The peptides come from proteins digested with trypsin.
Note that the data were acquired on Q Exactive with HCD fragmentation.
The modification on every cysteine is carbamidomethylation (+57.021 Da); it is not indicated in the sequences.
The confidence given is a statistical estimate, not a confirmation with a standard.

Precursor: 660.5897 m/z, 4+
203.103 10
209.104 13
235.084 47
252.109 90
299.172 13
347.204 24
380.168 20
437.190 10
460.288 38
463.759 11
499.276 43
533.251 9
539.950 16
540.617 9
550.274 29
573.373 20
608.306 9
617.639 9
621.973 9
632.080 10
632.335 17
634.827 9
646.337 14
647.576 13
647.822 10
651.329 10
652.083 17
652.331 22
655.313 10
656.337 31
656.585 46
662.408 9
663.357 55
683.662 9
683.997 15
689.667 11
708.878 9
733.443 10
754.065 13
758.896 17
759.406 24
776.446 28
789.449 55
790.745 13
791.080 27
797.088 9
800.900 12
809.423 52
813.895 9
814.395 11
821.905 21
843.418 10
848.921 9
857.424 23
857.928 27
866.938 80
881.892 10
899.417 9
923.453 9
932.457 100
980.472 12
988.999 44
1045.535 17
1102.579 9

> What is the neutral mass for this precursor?
2638.330 Da, i.e. (m/z − 1.00728) × 4.

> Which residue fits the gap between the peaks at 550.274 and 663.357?
Here the gap is 113.083, a match for leucine or isoleucine (L/I) with its residue mass of 113.084.

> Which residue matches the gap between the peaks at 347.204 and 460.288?
The distance between the peaks is 113.084, which fits the residue mass of leucine or isoleucine (L/I), 113.084.

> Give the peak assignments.
203.103 -> TT internal | 209.104 -> AH internal | 235.084 -> b(2)-NH3 | 252.109 -> b(2) | 299.172 -> QGL internal | 347.204 -> y(3) | 380.168 -> b(3) | 437.190 -> b(4) | 460.288 -> y(4) | 463.759 -> y(8)++ | 499.276 -> y(9)++ | 533.251 -> b(5)-NH3 | 539.950 -> y(14)+++ | 550.274 -> b(5) | 573.373 -> y(5) | 617.639 -> b(16)+++ | 621.973 -> y(16)+++ | 632.080 -> y(22)++++ | 632.335 -> y(22)++++ 13C | 646.337 -> b(6)-NH3 | 656.337 -> prec-NH3++++ | 656.585 -> prec-NH3++++ 13C | 663.357 -> b(6) | 689.667 -> b(18)+++ | 754.065 -> y(20)+++ | 758.896 -> y(13)++ | 776.446 -> b(7) | 789.449 -> y(7) | 809.423 -> y(14)++ | 821.905 -> b(14)++ | 857.424 -> b(15)++ | 857.928 -> y(15)-H2O++ | 866.938 -> y(15)++ | 923.453 -> y(16)-H2O++ | 932.457 -> y(16)++ | 988.999 -> y(17)++ | 1045.535 -> y(18)++

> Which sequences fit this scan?
NHQGLLLMDTTFRDAHQ(deam)SLLATR
How sure: very strong